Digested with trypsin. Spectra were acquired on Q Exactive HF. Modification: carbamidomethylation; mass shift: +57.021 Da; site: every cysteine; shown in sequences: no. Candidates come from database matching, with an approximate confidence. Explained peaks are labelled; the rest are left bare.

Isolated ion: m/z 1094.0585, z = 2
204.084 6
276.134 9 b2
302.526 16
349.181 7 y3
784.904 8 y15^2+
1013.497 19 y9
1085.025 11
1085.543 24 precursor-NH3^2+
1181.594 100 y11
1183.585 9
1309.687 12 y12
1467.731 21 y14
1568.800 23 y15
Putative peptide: FQETITGTKPAPAVAYYSSR
Est. probability: 90%
Mass error: +0.8 ppm; Share of listed intensity explained: 84%; Measured neutral mass: 2186.102 Da